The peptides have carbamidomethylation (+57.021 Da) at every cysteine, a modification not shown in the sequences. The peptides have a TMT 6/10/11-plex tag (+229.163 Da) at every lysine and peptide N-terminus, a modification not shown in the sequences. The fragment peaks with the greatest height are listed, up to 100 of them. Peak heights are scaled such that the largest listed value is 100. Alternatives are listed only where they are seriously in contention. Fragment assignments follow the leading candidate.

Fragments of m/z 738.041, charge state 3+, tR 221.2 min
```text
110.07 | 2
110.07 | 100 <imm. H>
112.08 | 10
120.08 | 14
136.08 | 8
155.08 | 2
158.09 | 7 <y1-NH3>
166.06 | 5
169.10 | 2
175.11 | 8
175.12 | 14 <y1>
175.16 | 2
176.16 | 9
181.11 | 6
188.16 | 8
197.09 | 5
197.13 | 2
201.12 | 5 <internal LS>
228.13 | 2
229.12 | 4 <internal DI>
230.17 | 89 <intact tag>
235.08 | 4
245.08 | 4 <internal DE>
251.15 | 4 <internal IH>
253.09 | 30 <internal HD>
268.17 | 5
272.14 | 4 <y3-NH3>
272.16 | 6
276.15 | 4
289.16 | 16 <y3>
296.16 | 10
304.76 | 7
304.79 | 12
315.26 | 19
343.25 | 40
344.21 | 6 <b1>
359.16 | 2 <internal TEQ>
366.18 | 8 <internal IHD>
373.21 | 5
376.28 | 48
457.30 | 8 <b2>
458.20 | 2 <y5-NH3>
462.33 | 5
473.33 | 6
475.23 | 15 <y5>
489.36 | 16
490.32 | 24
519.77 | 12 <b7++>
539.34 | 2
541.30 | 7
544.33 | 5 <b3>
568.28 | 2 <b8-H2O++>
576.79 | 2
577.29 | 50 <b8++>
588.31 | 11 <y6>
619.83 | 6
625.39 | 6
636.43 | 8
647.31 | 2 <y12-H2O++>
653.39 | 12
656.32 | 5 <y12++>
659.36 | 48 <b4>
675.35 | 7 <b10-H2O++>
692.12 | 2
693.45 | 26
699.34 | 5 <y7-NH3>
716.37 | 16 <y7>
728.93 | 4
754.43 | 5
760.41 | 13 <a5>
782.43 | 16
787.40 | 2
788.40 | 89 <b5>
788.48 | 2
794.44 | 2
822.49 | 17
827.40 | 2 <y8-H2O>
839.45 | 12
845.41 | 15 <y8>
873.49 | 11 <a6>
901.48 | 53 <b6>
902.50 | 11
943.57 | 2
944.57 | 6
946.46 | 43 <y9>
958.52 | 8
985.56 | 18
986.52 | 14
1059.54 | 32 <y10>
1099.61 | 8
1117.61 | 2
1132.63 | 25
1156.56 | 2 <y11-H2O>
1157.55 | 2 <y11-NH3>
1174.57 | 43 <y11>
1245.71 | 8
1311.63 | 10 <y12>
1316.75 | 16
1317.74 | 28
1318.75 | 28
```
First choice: NLSDEIHDITEQLGEGGR (prob. 99%)
Monoisotopic mass: 2211.0970 Da
Share of listed intensity explained: 57%
From protein: Myosin (A0A023PPQ5)
Position in protein: 1504-1521

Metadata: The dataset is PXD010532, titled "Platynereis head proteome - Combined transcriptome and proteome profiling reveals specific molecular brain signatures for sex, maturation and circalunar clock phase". Organism(s): Platynereis dumerilii. Experimental condition: material: head; time: immature; mixed in run: new moon and free-running full moon, immature heads. Proteolysis was carried out with trypsin. Spectra were recorded on Q Exactive using HCD fragmentation.